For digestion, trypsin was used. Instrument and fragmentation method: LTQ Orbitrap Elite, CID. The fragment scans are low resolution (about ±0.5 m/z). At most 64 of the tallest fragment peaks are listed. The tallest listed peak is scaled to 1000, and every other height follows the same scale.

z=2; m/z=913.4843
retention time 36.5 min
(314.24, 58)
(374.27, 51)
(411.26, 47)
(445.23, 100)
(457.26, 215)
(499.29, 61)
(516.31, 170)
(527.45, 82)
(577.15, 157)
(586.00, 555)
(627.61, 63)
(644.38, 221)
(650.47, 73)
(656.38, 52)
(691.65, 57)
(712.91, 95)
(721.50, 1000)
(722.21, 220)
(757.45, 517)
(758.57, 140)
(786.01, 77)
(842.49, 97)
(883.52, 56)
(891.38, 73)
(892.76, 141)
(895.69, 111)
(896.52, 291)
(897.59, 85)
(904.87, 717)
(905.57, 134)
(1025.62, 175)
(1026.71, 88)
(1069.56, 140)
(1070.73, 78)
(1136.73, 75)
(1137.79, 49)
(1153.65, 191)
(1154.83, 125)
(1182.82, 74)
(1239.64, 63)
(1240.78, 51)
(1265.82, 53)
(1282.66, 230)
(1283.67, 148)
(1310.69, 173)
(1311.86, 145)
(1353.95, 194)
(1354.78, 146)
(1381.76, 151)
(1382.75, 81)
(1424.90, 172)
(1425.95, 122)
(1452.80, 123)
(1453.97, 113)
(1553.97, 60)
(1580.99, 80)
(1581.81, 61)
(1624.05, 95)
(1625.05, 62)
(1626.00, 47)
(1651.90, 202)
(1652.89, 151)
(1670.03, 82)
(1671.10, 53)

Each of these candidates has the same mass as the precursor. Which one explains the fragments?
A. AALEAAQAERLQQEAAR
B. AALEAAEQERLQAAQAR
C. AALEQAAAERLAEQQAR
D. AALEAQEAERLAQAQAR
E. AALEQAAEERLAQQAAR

Choice B, AALEAAEQERLQAAQAR.

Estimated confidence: near certain
Peak labels:
- 374.27: y3
- 445.23: y4
- 516.31: y5
- 644.38: y6
- 757.45: y7
- 457.26: y8^2
- 586.00: y10^2
- 650.47: y11^2
- 721.50: y13^2
- 786.01: y14^2
- 842.49: y15^2
- 527.45: b6
- 656.38: b7
- 1069.56: b10
- 1182.82: b11
- 1310.69: b12
- 1381.76: b13
- 1452.80: b14
- 1580.99: b15
- 1651.90: b16
- 1025.62: y9-NH3
- 1153.65: y10-NH3
- 1282.66: y11-NH3
- 896.52: y8-NH3 or b9-NH3
- 904.87: parent-H2O^2
- 758.57: y7+i
- 1026.71: y9-NH3+i
- 1070.73: b10+i
- 1154.83: y10-NH3+i
- 1283.67: y11-NH3+i
- 1311.86: b12+i
- 1382.75: b13+i
- 1453.97: b14+i
- 1581.81: b15+i
- 1652.89: b16+i